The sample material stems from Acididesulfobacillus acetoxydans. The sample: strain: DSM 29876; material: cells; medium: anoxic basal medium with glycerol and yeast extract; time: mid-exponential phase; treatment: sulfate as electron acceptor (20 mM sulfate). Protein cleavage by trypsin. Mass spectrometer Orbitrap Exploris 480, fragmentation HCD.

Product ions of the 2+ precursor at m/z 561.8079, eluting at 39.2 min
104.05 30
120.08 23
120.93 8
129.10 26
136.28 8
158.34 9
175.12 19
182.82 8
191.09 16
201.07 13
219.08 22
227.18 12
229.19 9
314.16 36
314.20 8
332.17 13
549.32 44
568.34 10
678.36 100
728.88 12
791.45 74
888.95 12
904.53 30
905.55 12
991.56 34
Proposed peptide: MSLLEFINR
Confidence: confident, 99%
Chemical formula: C50H83N13O14S
Monoisotopic mass: 1121.5903 Da
Explained intensity: 79%
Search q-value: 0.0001
Precursor neutral mass: 1121.601 Da
Fragment annotation: 104.05 -> immonium M, 120.08 -> immonium F, 175.12 -> y1, 191.09 -> a2, 201.07 -> b2-H2O, 219.08 -> b2, 227.18 -> LL internal, 314.16 -> b3-H2O, 332.17 -> b3, 549.32 -> y4, 678.36 -> y5, 791.45 -> y6, 904.53 -> y7, 991.56 -> y8